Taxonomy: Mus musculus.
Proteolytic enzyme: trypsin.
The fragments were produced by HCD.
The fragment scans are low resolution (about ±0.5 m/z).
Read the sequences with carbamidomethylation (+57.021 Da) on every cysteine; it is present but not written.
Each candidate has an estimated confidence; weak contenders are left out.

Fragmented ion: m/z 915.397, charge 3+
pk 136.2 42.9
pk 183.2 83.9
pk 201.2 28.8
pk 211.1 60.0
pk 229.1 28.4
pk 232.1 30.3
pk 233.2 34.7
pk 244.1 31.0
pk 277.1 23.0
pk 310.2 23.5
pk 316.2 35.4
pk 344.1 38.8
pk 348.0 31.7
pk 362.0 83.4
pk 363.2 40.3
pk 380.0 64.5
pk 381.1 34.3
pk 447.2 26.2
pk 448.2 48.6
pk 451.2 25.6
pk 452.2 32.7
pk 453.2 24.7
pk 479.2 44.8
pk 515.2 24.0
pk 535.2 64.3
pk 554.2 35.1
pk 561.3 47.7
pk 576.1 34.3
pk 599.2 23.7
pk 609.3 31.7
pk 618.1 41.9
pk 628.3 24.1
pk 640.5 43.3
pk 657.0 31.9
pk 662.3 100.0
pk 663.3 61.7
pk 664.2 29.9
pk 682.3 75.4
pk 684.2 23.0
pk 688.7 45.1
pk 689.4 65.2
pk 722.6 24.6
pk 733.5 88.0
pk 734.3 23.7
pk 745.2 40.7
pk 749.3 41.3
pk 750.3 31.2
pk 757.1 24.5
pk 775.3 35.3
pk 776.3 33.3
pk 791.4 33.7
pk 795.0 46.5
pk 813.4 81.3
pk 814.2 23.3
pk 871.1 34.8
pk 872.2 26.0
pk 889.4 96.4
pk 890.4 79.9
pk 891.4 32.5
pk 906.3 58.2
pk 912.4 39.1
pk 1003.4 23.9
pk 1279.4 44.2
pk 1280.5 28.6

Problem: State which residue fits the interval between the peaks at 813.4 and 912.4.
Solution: The gap comes to 99.0. The residue that fits is valine (V), residue mass 99.1.

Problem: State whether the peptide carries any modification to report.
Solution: Yes. Mods: oxidation on M6 and oxidation on M19.

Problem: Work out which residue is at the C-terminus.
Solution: R = arginine.

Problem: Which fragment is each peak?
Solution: y2 at 232.1, y4 at 448.2, b5 at 515.2, y5 at 535.2, b10^2 at 576.1, y11^2 at 628.3, b11^2 at 640.5, b6 at 662.3, y6 at 682.3, b12^2 at 688.7, y13^2 at 733.5, b13^2 at 745.2, b7 at 791.4, b14^2 at 795.0, y7 at 813.4, y7+i at 814.2, b8 at 906.3, y8 at 912.4, b9-H2O at 1003.4, b11 at 1279.4, b11+i at 1280.5

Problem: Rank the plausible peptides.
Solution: RGTSLM[Oxidation]EDDEEPIVEDVMM[Oxidation]SSEGR (95%)

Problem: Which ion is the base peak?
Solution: m/z 662.3 is b6: the first 6 residues (RGTSLM), charge 1+.

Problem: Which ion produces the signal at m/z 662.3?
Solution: That peak, m/z 662.3, is b6: the first 6 residues (RGTSLM), charge 1+.

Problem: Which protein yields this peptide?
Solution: Cohesin subunit SA-2 (Stag2, O35638), residues 1158 to 1181.